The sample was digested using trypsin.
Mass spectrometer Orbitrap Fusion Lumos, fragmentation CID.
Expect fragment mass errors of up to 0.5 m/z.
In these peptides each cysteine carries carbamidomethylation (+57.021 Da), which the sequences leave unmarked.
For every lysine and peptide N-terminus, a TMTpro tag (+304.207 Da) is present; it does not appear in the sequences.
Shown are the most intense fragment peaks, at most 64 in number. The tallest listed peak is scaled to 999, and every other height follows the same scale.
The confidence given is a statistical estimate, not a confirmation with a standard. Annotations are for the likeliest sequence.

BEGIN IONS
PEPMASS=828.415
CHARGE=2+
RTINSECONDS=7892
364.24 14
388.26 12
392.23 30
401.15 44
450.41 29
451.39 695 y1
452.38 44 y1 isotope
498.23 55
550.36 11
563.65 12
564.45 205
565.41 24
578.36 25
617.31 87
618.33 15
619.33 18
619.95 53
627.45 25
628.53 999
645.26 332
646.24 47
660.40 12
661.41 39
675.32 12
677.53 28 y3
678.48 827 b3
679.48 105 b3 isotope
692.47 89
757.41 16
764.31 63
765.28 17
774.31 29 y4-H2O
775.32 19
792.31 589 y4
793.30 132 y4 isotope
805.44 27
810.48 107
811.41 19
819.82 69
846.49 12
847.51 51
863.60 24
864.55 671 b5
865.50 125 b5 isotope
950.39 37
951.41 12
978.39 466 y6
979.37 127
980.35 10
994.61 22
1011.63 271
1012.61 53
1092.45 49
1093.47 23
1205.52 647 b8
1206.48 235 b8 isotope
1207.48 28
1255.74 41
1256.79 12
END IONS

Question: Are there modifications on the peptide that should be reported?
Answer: None to report.

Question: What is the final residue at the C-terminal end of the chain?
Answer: Lysine (K).

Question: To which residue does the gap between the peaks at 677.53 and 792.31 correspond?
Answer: It works out to 114.78, which fits aspartate (D) (residue mass 115.03).

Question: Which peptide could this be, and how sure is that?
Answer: EEDADDPEK, probability 85%; or anything else, probability 15%

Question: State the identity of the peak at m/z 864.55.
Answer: That peak, m/z 864.55, is b5: the first 5 residues (EEDAD), charge 1+.